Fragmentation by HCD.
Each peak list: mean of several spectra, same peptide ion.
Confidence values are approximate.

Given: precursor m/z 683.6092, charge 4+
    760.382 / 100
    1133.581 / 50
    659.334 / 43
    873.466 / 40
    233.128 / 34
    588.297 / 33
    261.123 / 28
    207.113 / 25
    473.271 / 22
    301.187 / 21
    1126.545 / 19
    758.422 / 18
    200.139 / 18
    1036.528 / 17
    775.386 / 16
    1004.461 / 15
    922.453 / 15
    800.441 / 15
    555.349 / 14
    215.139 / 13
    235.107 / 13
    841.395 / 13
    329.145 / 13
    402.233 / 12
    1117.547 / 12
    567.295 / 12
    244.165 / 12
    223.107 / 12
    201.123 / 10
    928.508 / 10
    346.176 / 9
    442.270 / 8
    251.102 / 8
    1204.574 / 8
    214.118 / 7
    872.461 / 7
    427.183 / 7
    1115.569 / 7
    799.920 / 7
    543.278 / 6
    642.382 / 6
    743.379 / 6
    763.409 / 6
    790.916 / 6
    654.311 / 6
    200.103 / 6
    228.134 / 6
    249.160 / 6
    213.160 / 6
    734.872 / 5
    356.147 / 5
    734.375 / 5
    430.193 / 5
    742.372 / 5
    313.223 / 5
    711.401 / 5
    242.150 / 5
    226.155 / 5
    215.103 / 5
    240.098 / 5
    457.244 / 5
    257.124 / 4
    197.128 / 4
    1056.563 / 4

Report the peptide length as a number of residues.
The peptide has 26 residues.

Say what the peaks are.
244.17 y2+ +PK, 301.19 y3+ +G, 402.23 y4+ +T, 473.27 y5+ +A, 588.30 y6+ +D, 659.33 y7+ +A, 760.38 y8+ +T, 873.47 y9+ +I, 1036.53 y10+ +Y, 1133.58 y11+ +P, 567.30 y11++, 200.14 b2+ +AK, 313.22 b3+ +I, 442.27 b4+ +E, 555.35 b5+ +L, 642.38 b6+ +S, 928.51 b9+ +SAQ, 1056.56 b10+ +Q, 743.38 b14++, 799.92 b15++ +L, 226.16 y2-H2O+, 228.13 y5-H2O++, 742.37 y8-H2O+, 1115.57 y11-H2O+, 711.40 b7-H2O+, 734.38 b14-H2O++, 734.87 b14-NH3++, 790.92 b15-H2O++, 197.13 int. IT-H2O, 200.10 int. AQ, 201.12 int. LS, 214.12 int. VN, 215.10 int. DV, 215.14 int. IT, 233.13 int. PY-CO, 257.12 int. QQ, 261.12 int. PY, 329.15 int. DVN, 430.19 int. TDVN

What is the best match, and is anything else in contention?
#1 AKIELSSAQQTDVNLPYITADATGPK (99%)

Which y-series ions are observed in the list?
y2, y3, y4, y5, y6, y7, y8, y9, y10 and y11.